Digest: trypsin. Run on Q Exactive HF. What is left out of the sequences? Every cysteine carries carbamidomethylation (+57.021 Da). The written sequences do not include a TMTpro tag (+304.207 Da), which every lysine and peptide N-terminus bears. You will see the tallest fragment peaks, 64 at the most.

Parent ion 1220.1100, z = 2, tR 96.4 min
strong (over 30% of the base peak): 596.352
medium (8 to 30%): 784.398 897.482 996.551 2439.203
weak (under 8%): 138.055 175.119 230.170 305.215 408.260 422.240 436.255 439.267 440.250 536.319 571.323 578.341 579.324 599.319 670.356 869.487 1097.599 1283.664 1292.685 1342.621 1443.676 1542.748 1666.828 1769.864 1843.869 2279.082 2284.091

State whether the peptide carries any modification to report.
No.

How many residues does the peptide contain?
A total of 19 residues.

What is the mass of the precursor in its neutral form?
2438.205 Da, the result of (m/z minus 1.00728) times 2.

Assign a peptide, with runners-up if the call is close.
MYANLVTGECVWDPPAGVR
Estimated confidence: very high

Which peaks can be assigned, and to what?
175.119 (y1); 305.215 (tag ion); 408.260 (a1); 422.240 (internal PPAGV); 436.255 (b1); 571.323 (a2); 579.324 (y6-NH3); 596.352 (y6); 599.319 (b2); 670.356 (b3); 784.398 (b4); 869.487 (a5); 897.482 (b5); 996.551 (b6); 1097.599 (b7); 1283.664 (b9); 1342.621 (y12); 1769.864 (y16); 1843.869 (b13); 2439.203 (prec)

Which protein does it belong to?
Rho GTPase-activating protein 39 (Arhgap39, A6HSD4), residues 44 to 62.

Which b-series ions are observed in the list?
b1, b2, b3, b4, b5, b6, b7, b9 and b13.

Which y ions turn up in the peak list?
y1, y6, y12 and y16.

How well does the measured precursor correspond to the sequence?
The m/z should be 1220.1096 in theory, so the error is +0.3 ppm.